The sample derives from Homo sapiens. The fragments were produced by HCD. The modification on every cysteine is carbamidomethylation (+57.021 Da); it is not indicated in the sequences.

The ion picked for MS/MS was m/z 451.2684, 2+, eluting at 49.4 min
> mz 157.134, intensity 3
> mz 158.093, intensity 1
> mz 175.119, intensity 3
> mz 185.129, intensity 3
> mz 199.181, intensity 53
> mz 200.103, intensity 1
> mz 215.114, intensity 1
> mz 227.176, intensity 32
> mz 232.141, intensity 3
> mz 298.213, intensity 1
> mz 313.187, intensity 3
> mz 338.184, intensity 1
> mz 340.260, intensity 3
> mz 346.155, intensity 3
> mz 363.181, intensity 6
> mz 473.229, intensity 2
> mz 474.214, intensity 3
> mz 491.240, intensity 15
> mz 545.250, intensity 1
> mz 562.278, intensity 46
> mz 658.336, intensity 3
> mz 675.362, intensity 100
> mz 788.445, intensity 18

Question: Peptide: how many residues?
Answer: Its length is 8 residues.

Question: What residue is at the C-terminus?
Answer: Arginine (R)

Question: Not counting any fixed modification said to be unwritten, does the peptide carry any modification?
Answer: No.

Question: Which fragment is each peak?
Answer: 175.12 y1, 232.14 y2, 363.18 y3, 491.24 y4, 562.28 y5, 675.36 y6, 338.18 y6++, 788.45 y7, 227.18 b2, 340.26 b3, 158.09 y1-NH3, 215.11 y2-NH3, 346.16 y3-NH3, 473.23 y4-H2O, 474.21 y4-NH3, 545.25 y5-NH3, 658.34 y6-NH3, 199.18 a2, 157.13 int. LA-CO, 185.13 int. LA, 200.10 int. AQ, 298.21 int. LLA, 313.19 int. LAQ

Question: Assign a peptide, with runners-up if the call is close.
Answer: ILLAQMGR
Confidence: 99%

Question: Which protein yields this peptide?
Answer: Interferon alpha-16 (IFNA16, P05015), residues 39 to 46 (other genes whose proteins hold it: 4).

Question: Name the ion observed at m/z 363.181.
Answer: The ion observed at m/z 363.181 is y3. It represents the last 3 residues (MGR), charge 1+.

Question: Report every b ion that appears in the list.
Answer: b2 and b3.